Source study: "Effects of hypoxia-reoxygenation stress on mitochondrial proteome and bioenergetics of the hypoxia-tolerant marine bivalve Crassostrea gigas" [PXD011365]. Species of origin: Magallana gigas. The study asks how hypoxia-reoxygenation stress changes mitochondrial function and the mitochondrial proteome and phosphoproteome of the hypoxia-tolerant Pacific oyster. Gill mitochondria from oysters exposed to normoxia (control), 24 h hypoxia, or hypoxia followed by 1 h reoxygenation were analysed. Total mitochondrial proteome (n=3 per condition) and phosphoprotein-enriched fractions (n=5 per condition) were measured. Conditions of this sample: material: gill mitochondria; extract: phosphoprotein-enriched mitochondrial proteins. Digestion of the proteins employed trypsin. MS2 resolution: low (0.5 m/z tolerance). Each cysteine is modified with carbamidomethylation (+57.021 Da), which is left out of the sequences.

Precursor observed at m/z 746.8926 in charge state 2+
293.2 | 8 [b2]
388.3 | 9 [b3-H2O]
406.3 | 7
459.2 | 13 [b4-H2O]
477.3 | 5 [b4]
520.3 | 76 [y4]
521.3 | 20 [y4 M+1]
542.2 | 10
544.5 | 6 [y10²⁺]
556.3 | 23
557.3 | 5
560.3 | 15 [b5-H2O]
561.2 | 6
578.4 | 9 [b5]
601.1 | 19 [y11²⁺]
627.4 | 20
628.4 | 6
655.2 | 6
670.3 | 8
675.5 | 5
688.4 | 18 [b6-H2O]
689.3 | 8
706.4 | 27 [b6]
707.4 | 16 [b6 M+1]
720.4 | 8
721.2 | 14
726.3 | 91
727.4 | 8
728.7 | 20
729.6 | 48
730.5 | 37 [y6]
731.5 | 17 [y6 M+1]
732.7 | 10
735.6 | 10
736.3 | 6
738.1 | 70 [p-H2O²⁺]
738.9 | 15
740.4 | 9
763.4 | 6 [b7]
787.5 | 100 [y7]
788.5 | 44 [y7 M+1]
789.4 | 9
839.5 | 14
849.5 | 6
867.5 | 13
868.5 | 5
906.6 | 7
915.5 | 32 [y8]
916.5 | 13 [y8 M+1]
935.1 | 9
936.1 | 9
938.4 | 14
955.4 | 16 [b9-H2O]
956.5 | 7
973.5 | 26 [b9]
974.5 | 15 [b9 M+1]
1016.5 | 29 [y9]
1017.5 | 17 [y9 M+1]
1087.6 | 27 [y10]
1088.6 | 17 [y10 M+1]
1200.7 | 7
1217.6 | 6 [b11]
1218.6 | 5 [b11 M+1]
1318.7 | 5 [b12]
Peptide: EYIATQGPLPFTR
How sure: secure, 99%
Monoisotopic mass: 1491.7722 Da
Error: -1.0 ppm
Share of listed intensity explained: 62%
Precursor neutral mass: 1491.771 Da
Order not fixed by the main ion series: E1-Y2, P8-L9, P10-F11